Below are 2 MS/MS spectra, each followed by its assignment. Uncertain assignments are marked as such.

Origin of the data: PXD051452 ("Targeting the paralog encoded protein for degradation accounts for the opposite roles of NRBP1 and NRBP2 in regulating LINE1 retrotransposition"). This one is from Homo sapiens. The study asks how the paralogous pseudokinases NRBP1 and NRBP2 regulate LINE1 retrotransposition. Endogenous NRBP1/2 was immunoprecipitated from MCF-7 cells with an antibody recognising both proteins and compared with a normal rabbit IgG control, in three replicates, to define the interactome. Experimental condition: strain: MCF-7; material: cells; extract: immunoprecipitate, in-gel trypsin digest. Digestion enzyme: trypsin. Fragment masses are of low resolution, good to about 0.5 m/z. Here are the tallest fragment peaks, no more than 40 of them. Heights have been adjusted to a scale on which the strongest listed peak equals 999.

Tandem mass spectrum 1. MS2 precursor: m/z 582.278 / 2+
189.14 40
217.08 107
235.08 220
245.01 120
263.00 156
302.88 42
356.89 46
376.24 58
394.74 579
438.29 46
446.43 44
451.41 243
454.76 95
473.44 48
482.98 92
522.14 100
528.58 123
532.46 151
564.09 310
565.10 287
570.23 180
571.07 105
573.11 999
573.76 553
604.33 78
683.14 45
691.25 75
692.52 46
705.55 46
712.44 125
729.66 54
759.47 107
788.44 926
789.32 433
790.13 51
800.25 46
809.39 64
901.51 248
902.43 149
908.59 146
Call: (+42.01)-GYLPSHYER (prob. 70%)
What each peak is:
189.14 40 unknown
217.08 107 unknown
235.08 220 a2+
245.01 120 b2-H2O+
263.00 156 b2+
302.88 42 y4++
356.89 46 unknown
376.24 58 b3+
394.74 579 y6++
438.29 46 unknown
446.43 44 unknown
451.41 243 y7++
454.76 95 unknown
473.44 48 b4+
482.98 92 unknown
522.14 100 unknown
528.58 123 unknown
532.46 151 unknown
564.09 310 unknown
565.10 287 unknown
570.23 180 unknown
571.07 105 unknown
573.11 999 parent-H2O++
573.76 553 unknown
604.33 78 y4+
683.14 45 unknown
691.25 75 y5+
692.52 46 unknown
705.55 46 unknown
712.44 125 unknown
729.66 54 unknown
759.47 107 unknown
788.44 926 y6+
789.32 433 y6+ isotope
790.13 51 unknown
800.25 46 unknown
809.39 64 unknown
901.51 248 y7+
902.43 149 y7+ isotope
908.59 146 unknown

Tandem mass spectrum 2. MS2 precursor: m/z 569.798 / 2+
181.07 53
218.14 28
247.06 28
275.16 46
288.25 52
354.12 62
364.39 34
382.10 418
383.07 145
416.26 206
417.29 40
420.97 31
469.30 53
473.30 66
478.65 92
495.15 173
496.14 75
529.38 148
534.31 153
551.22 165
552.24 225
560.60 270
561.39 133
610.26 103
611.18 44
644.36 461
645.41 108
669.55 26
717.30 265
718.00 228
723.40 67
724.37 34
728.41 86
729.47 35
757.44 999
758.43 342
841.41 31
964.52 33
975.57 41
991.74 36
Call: YW(+31.99)IDIQLR (prob. 90%)
Mods: dioxidation on W2
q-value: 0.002
What each peak is:
181.07 53 unknown
218.14 28 unknown
247.06 28 unknown
275.16 46 unknown
288.25 52 y2+
354.12 62 a2+
364.39 34 unknown
382.10 418 b2+
383.07 145 b2+ isotope
416.26 206 y3+
417.29 40 y3+ isotope
420.97 31 unknown
469.30 53 unknown
473.30 66 unknown
478.65 92 unknown
495.15 173 b3+
496.14 75 b3+ isotope
529.38 148 y4+
534.31 153 unknown
551.22 165 unknown
552.24 225 unknown
560.60 270 parent-H2O++
561.39 133 unknown
610.26 103 b4+
611.18 44 b4+ isotope
644.36 461 y5+
645.41 108 y5+ isotope
669.55 26 unknown
717.30 265 unknown
718.00 228 unknown
723.40 67 b5+
724.37 34 b5+ isotope
728.41 86 unknown
729.47 35 unknown
757.44 999 y6+
758.43 342 y6+ isotope
841.41 31 unknown
964.52 33 b7+
975.57 41 y7+
991.74 36 unknown